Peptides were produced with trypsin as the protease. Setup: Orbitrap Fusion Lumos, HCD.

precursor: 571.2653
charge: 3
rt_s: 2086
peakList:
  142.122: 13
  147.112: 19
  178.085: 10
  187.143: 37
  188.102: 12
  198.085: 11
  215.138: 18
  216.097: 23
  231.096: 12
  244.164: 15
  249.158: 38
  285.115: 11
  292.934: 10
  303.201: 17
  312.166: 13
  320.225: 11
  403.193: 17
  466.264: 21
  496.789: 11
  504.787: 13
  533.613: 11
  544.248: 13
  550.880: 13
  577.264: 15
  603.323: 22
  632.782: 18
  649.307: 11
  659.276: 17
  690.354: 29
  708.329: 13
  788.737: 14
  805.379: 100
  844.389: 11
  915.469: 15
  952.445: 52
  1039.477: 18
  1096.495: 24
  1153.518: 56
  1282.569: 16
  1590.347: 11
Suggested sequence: ITNTEGGSFN[+0.9840]SHYGVK
Match confidence: confident
Modifications: deamidation on N10
Monoisotopic mass: 1710.7849 Da
Precursor error: -6.3 ppm
Matched intensity: 66%
Cleavages seen: 12 of 15
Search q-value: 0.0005
Neutral mass: 1710.774 Da
Residues the ladder does not order: I1-T2, N3-T4, G14-V15
Labelled peaks:
y1	147.112
y3	303.201
y4	466.264
y5	603.323
y6	690.354
y7	805.379
y7++	403.193
y8	952.445
y9	1039.477
y10	1096.495
y11	1153.518
y11++	577.264
y12	1282.569
b2	215.138
y12-H2O++	632.782
a2	187.143
TN-CO internal	188.102
TN-H2O internal	198.085
TN internal	216.097
TE internal	231.096